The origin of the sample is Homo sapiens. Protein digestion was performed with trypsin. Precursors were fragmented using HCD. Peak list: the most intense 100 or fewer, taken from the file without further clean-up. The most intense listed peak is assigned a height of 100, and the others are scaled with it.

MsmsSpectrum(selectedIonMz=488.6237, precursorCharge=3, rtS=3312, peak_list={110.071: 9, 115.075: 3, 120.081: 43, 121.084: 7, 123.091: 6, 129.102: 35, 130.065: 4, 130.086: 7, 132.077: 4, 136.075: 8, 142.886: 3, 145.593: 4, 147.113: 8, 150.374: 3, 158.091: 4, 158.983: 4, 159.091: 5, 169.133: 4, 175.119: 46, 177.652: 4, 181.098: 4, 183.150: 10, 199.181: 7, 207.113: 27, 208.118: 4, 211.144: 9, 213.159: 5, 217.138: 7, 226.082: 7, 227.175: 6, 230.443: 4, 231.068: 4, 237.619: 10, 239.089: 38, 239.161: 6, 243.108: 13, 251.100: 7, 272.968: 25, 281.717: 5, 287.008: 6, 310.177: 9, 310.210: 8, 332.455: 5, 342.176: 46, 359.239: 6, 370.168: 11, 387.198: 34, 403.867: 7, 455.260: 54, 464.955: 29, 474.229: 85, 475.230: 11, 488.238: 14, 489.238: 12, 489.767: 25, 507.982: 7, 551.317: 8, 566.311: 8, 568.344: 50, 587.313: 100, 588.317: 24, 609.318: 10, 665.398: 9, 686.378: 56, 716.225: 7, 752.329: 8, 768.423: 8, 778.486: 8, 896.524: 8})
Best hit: NQVIIPLVLSPDR, 0.99
Mods: none
Chemical formula: C66H114N18O19
Theoretical neutral mass: 1462.8508 Da
Backbone bonds with an ion: 10 of 12
Source protein: Mediator of RNA polymerase II transcription subunit 8 (MED8, Q96G25)
Taxon: Homo sapiens
Fragment matches:
158.091: y1-NH3
175.119: y1
183.150: int(IP-CO)
199.181: int(II-CO)
211.144: int(IP)
213.159: int(VI)
226.082: b2-NH3
227.175: int(II)
237.619: y4 2+
243.108: b2
310.210: int(PLV)
342.176: b3
370.168: y3-NH3
387.198: y3
455.260: b4
474.229: y4
475.230: y4 isotope
551.317: b5-NH3
568.344: b5
587.313: y5
588.317: y5 isotope
665.398: b6
686.378: y6
778.486: b7
896.524: y8